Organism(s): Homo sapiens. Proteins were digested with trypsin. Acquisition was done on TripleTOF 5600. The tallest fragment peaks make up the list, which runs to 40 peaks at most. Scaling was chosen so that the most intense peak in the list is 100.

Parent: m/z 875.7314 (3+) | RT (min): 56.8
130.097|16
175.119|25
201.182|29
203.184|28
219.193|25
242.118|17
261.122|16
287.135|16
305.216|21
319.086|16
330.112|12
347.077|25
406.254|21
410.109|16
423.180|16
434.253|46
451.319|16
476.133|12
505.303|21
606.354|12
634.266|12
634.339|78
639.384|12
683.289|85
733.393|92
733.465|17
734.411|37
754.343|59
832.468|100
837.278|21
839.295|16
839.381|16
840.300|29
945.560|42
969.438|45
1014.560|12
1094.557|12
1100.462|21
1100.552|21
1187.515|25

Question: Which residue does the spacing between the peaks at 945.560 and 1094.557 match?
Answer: The two peaks differ by 148.997; this matches cysteine (C) with methylthio (MMTS) blocking, residue mass 148.997.

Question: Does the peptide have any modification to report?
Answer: Yep: an iTRAQ 8-plex tag on the N-terminus, methylthio (MMTS) blocking on C7 and methylthio (MMTS) blocking on C19.

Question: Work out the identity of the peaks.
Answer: 175.119 -> y1 +R, 423.180 -> y3 +C[Methylthio]V, 683.289 -> y5 +PY, 754.343 -> y6 +A, 969.438 -> y8 +SQ, 1100.462 -> y9 +M, 1187.515 -> y10 +S, 434.253 -> b1 +[iTRAQ8plex]-E, 634.339 -> b3 +AE, 733.393 -> b4 +V, 832.468 -> b5 +V, 945.560 -> b6 +L, 1094.557 -> b7 +C[Methylthio], 406.254 -> a1, 261.122 -> internal PY, 287.135 -> internal SQA

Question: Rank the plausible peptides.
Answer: [iTRAQ8plex]-EAEVVLC[Methylthio]GGTESMSQAPYC[Methylthio]VR
P(correct): 99%